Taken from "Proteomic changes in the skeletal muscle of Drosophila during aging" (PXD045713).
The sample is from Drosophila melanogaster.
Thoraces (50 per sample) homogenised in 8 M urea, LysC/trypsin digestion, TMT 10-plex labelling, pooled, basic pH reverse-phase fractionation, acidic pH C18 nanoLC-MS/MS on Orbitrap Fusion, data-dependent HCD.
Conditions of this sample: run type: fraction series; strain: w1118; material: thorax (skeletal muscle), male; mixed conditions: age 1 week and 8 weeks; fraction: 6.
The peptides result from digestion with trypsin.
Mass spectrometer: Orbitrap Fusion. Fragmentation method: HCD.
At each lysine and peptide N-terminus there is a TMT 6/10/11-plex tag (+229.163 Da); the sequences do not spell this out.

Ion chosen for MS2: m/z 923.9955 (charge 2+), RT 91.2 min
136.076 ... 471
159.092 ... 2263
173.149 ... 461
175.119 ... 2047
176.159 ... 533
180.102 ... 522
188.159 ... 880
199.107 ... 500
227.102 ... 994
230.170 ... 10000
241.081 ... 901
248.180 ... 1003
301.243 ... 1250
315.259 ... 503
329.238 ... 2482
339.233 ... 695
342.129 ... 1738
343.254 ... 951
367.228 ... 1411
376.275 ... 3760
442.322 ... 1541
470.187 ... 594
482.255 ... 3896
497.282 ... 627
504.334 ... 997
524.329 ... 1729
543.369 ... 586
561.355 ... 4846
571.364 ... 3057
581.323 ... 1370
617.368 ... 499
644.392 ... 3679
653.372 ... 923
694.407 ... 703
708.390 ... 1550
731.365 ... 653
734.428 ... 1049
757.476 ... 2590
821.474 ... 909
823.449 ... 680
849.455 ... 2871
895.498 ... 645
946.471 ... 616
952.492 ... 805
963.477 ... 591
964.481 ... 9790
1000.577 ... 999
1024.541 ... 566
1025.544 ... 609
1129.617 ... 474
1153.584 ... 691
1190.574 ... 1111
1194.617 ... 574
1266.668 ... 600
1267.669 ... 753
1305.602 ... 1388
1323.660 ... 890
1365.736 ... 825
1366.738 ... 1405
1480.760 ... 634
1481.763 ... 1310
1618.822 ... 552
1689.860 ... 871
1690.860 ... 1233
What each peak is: 230.170 is whole tag, 482.255 is b2, 175.119 is y1, 524.329 is y4, 367.228 is b1, 581.323 is b3, 653.372 is y5, 1323.660 is b9, 1365.736 is y11, 952.492 is b6, 1267.669 is y10 isotope, 694.407 is b4, 339.233 is a1, 1153.584 is y9, 823.449 is b5, 895.498 is y7, 1480.760 is y12, 1025.544 is y8 isotope, 1266.668 is y10, 1194.617 is b8, 1024.541 is y8
Assignment: HDVIEELEEHLVR
Conf.: almost certain
Calculated mass: 1845.9788 Da; Mass error: -1.3 ppm; Share of listed intensity explained: 32%; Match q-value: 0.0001; Species: Drosophila melanogaster; Order not fixed by the main ion series: L7-E8, H10-V12